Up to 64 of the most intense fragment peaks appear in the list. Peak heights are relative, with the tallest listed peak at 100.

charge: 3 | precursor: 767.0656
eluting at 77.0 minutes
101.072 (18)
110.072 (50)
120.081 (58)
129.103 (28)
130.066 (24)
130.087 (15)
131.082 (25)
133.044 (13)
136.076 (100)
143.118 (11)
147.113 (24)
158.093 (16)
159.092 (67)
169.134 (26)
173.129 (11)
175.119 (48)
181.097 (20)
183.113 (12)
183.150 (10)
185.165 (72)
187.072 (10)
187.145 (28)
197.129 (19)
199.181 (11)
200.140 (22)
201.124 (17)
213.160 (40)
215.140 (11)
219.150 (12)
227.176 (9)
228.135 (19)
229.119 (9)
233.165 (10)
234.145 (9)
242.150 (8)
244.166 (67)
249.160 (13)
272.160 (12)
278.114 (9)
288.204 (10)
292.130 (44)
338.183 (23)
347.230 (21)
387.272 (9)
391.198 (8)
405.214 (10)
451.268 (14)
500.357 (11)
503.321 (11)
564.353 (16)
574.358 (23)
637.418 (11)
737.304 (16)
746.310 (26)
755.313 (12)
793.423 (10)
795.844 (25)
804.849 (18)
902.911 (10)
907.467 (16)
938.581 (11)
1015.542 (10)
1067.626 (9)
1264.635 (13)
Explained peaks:
  101.072 Q immonium
  120.081 F immonium
  136.076 Y immonium
  158.093 y(1)-NH3
  175.119 y(1)
  185.165 a(2)
  213.160 b(2)
  338.183 y(2)
  391.198 int. YQV
  405.214 int. LYQ
  451.268 y(3)
  564.353 y(4)
  793.423 y(6)
  907.467 y(7)
  1264.635 y(9)
Putative peptide: VLYQVEGFVDK(gg)NNDLLYR
Estimated confidence: 0.90
Mods: a diglycine remnant of ubiquitin on K11
Mass error: +4.6 ppm
Explained intensity: 34%
Bonds covered: 8 of 17
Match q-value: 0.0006
Protein match: Unconventional myosin-Ib (MYO1B, O43795)
Location: 519-536
Order not fixed by the main ion series: V1-L2, Y3-V9, D10-K11, N13-D14

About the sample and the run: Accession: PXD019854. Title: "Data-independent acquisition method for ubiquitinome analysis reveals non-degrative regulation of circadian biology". The sample comes from Homo sapiens. Conditions of this sample: strain: U2OS; material: cells; treatment: MG132 (proteasome inhibitor); dose: 10 µM; time: 4 h; medium: DMEM with 10% fetal bovine serum; extract: diGly (K-ε-GG) antibody enrichment; fraction: pool P1. Proteolysis: trypsin. Acquisition: HCD on Q Exactive.